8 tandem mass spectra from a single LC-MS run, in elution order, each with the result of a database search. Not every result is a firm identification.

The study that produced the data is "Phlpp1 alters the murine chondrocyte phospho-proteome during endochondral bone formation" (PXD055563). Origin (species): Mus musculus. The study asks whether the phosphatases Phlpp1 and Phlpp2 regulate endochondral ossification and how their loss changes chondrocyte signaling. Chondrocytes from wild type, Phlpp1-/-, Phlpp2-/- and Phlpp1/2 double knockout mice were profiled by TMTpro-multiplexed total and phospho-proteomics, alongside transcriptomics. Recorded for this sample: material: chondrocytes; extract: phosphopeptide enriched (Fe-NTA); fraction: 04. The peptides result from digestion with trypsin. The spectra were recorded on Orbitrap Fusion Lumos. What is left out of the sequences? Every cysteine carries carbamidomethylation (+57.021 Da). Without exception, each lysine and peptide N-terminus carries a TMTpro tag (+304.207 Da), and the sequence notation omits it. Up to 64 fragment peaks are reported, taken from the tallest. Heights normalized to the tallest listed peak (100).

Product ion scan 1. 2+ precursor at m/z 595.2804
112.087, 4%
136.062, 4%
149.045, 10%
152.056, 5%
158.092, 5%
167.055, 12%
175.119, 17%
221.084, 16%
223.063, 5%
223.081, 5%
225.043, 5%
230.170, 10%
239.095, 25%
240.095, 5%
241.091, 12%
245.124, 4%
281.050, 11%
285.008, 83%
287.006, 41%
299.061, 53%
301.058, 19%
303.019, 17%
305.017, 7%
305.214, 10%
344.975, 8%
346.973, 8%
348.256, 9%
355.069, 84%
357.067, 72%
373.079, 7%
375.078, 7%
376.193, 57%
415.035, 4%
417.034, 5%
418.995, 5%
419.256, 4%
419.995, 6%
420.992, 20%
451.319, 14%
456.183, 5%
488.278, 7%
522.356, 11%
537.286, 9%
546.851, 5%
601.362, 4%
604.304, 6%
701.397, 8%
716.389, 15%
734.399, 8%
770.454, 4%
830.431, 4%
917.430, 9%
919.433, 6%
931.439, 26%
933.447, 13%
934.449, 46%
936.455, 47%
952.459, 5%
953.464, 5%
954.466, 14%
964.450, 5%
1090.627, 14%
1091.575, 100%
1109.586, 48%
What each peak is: 175.119 y1 +R | 376.193 y4 +GGS | 604.304 y6 +LD | 419.256 b1 +N | 158.092 y1-NH3 | 245.124 y2-NH3 | 488.278 b2-H3PO4 | 601.362 b3-H3PO4 | 716.389 b4-H3PO4 | 830.431 b6-H3PO4 | 112.087 Imm-R-NH3 | 305.214 tag ion
Best match: NS(+79.97)LDGGSR
Probability: 0.90
Other contenders: none
Error: +0.1 ppm; Backbone bonds with an ion: 4 of 7; Source protein: Kinesin-like protein KIF1C (Kif1c, O35071); Protein positions: 1030-1037

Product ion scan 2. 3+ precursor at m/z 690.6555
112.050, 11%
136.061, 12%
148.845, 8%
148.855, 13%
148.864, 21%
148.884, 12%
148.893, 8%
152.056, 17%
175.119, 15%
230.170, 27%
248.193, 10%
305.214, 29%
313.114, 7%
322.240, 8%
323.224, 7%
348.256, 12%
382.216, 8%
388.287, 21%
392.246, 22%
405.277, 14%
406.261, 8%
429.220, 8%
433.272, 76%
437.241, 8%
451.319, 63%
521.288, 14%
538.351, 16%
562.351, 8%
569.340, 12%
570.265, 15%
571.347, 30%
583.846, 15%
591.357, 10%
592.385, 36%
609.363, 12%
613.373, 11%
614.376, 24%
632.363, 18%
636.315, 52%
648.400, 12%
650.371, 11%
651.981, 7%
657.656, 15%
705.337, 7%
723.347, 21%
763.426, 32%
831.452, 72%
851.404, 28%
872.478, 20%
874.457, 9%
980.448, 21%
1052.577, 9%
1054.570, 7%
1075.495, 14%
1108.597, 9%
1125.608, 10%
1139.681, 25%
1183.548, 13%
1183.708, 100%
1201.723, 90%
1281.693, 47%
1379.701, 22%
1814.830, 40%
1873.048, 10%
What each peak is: 451.319 y1 +K | 406.261 b1 +T | 521.288 b2 +D | 636.315 b3 +D | 723.347 b4 +S | 851.404 b5 +Q | 980.448 b6 +E | 562.351 y2-NH3 | 648.400 y3-H3PO4 | 763.426 y4-H3PO4 | 382.216 y4-H3PO4++ | 705.337 b4-H2O | 305.214 tag ion
Best match: TDDSQETQDS(+79.97)QK
Probability: 0.99
Other contenders: none
Error: -0.0 ppm; Backbone bonds with an ion: 7 of 11; Source protein: DNA replication licensing factor MCM3 (Mcm3, P25206); Protein positions: 729-740

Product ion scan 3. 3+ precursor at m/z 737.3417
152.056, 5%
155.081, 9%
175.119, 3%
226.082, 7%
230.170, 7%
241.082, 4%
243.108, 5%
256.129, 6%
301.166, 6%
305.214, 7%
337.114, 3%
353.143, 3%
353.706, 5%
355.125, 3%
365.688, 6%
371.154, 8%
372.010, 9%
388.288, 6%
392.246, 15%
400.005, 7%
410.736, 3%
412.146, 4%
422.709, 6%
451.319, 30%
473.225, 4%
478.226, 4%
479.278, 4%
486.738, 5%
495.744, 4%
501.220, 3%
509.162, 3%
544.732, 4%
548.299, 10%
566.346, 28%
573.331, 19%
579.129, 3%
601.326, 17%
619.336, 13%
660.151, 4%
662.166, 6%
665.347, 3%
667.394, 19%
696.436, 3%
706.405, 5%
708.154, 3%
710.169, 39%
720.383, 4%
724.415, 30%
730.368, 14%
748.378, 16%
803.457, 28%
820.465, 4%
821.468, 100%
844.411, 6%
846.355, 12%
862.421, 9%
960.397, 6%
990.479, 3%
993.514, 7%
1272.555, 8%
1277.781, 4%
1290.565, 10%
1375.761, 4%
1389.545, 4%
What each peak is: 451.319 y1 +K | 566.346 y2 +D | 667.394 y3 +T | 724.415 y4 +G | 821.468 y5 +P | 993.514 y7 +GD | 392.246 b1 +S | 479.278 b2 +S | 846.355 b5 +S(+79.97)AE | 960.397 b6 +N | 1389.545 b10 | 706.405 y4-H2O | 353.706 y4-H2O++ | 803.457 y5-H2O | 548.299 b3-H3PO4 | 619.336 b4-H3PO4 | 748.378 b5-H3PO4 | 862.421 b6-H3PO4 | 990.479 b7-H3PO4 | 155.081 int. PG | 243.108 int. NQ | 256.129 int. PGT | 371.154 int. DPGT | 305.214 tag ion
Best match: SSS(+79.97)AENQEGDPGTDK
Probability: 0.95
Other contenders: none
Error: -0.0 ppm; Backbone bonds with an ion: 10 of 14; Source protein: Histone-lysine N-methyltransferase NSD2 (Nsd2, Q8BVE8); Protein positions: 406-420

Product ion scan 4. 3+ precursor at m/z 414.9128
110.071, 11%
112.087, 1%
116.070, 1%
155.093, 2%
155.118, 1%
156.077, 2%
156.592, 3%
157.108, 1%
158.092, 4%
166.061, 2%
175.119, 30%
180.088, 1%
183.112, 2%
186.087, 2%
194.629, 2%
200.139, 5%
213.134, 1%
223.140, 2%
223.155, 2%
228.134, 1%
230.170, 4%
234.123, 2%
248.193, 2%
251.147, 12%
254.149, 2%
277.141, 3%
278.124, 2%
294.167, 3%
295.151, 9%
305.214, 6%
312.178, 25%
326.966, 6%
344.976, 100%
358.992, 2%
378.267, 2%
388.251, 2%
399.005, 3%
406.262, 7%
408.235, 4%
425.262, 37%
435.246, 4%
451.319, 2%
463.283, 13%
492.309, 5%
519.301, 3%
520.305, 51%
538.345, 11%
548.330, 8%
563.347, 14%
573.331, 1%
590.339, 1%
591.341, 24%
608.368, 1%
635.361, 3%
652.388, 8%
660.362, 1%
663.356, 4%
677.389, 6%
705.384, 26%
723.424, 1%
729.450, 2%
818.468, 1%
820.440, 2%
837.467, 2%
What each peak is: 175.119 y1 +R | 312.178 y2 +H | 156.592 y2++ | 425.262 y3 +I | 213.134 y3++ | 818.468 b4 | 157.108 y1-H2O | 158.092 y1-NH3 | 294.167 y2-H2O | 295.151 y2-NH3 | 408.235 y3-NH3 | 635.361 y5-H2O | 573.331 b2-NH3 | 110.071 Imm-H | 112.087 Imm-R-NH3 | 305.214 tag ion
Best match: REVEIHR
Probability: 0.55
Other contenders: none

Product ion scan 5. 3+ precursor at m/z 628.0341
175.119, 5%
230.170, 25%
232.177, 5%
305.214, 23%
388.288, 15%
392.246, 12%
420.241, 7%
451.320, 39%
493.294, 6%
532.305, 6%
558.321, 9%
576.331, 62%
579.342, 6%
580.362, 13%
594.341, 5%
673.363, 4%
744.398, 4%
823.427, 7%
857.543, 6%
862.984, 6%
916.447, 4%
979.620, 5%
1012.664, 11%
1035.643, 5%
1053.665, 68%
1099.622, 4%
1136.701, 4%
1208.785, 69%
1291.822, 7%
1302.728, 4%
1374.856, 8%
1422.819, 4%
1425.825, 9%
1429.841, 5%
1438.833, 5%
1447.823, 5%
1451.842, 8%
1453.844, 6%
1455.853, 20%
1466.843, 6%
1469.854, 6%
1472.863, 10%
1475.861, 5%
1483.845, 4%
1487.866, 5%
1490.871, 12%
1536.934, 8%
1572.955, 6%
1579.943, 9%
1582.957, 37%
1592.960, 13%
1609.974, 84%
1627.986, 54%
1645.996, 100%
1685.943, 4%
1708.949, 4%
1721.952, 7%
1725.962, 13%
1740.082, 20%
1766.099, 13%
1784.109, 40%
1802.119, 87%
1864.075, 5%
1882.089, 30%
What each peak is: 451.320 y1 +K | 580.362 y2 +E | 1012.664 y3 +K | 1208.785 y5 +PV | 392.246 b1 +S | 493.294 b2 +T | 1302.728 b6 | 1291.822 y6-H3PO4 | 576.331 b3-H3PO4 | 1882.089 precursor | 305.214 tag ion
Best match: STT(+79.97)PVKEK
Probability: 0.99
Other contenders: none
Error: +0.6 ppm; Backbone bonds with an ion: 6 of 7; Source protein: Splicing regulatory glutamine/lysine-rich protein 1 (Srek1, Q8BZX4); Protein positions: 439-446

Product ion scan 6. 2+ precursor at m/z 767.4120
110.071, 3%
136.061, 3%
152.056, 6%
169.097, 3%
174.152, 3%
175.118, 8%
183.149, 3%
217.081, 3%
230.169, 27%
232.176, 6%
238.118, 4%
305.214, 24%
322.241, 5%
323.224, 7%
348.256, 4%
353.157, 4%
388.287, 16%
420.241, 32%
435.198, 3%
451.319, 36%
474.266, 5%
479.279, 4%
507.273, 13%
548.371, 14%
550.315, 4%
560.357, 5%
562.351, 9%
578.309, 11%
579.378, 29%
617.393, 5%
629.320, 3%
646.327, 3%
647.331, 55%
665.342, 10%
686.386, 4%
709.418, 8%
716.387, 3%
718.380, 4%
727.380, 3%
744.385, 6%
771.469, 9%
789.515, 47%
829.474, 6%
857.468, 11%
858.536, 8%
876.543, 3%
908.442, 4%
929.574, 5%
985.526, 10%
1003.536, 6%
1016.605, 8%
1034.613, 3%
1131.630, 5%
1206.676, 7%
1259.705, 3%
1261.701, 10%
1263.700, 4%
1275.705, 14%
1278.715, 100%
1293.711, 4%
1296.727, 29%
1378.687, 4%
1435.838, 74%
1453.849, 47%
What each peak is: 451.319 y1 +K | 579.378 y2 +Q | 789.515 y4 +PI | 420.241 b1 +D | 507.273 b2 +S | 578.309 b3 +A | 562.351 y2-NH3 | 858.536 y5-H3PO4 | 929.574 y6-H3PO4 | 1016.605 y7-H3PO4 | 647.331 b4-H3PO4 | 744.385 b5-H3PO4 | 857.468 b6-H3PO4 | 985.526 b7-H3PO4 | 479.279 a2 | 550.315 a3 | 305.214 tag ion
Best match: DSAS(+79.97)PIQK
Probability: 0.99
Other contenders: none
Error: -0.1 ppm; Backbone bonds with an ion: 6 of 7; Source protein: Treacle protein (Tcof1, O08784); Protein positions: 1300-1307

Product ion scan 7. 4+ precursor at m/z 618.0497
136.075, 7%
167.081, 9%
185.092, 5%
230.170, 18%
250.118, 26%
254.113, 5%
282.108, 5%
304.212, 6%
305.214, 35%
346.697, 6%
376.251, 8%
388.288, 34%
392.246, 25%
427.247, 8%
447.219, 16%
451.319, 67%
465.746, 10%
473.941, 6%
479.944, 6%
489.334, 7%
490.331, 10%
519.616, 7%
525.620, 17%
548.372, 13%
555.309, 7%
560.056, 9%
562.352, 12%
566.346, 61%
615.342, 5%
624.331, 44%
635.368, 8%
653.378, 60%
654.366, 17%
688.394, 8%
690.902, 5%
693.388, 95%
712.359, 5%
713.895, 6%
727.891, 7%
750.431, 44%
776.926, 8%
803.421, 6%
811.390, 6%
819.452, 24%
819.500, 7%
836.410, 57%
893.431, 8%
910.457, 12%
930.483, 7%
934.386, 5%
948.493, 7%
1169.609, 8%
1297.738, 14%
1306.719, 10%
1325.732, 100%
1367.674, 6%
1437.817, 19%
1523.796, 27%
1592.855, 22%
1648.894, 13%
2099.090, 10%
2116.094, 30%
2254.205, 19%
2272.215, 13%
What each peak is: 451.319 y1 +K | 566.346 y2 +D | 653.378 y3 +S | 750.431 y4 +P | 392.246 b1 +S | 555.309 b2 +Y | 934.386 b5 +S(+79.97)PD | 712.359 b7++ +GK | 635.368 y3-H2O | 819.452 y5-H3PO4 | 948.493 y6-H3PO4 | 690.902 y7-H3PO4++ | 1437.817 y8-H3PO4 | 776.926 y9-H3PO4++ | 624.331 b3-H3PO4 | 836.410 b5-H3PO4 | 893.431 b6-H3PO4 | 1325.732 b7-H3PO4 | 727.891 b8-H3PO4++ | 811.390 b9-H3PO4++ | 167.081 int. PS-H2O | 185.092 int. PS | 490.331 int. GK | 562.352 int. KE | 136.075 Imm-Y | 305.214 tag ion
Best match: SYS(+79.97)PDGKES(+79.97)PSDK
Probability: 0.99
Other contenders: none
Error: +0.1 ppm; Backbone bonds with an ion: 8 of 12

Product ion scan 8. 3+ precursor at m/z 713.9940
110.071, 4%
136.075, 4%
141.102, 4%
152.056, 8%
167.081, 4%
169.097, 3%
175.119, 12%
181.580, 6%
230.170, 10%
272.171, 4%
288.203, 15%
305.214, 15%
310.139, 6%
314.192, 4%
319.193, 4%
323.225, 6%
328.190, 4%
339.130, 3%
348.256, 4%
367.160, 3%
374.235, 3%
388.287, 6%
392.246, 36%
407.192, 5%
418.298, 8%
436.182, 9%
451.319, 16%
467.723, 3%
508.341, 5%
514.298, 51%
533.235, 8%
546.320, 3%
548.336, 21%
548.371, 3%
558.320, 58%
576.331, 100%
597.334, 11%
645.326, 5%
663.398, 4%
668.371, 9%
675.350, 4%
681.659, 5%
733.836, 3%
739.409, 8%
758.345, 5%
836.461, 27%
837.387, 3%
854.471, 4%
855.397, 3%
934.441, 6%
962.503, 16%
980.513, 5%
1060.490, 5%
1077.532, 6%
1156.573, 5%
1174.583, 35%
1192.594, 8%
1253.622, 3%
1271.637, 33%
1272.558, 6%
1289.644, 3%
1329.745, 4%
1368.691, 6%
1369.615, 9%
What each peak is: 175.119 y1 +R | 288.203 y2 +I | 514.298 y4 +PE | 837.387 y7 +AAT(+79.97) | 934.441 y8 +P | 467.723 y8++ | 392.246 b1 +S | 597.334 y5-H3PO4 | 668.371 y6-H3PO4 | 739.409 y7-H3PO4 | 836.461 y8-H3PO4 | 980.513 y10-H3PO4 | 1060.490 y10-H2O | 1192.594 y12-H3PO4 | 1272.558 y12-H2O | 1289.644 y13-H3PO4 | 1369.615 y13-H2O | 645.326 y13-H3PO4++ | 733.836 y14-H2O++ | 558.320 b3-H3PO4 | 141.102 int. PA-CO | 169.097 int. PA | 310.139 int. PPD | 367.160 int. PPDG | 407.192 int. PPPD | 305.214 tag ion
Best match: SPS(+79.97)PPPDGSPAAT(+79.97)PEIR
Probability: 0.85
Other contenders: SPSPPPDGS(+79.97)PAAT(+79.97)PEIR, 0.15
Error: -0.4 ppm; Backbone bonds with an ion: 6 of 16; Source protein: Myc box-dependent-interacting protein 1 (Bin1, O08539); Protein positions: 296-312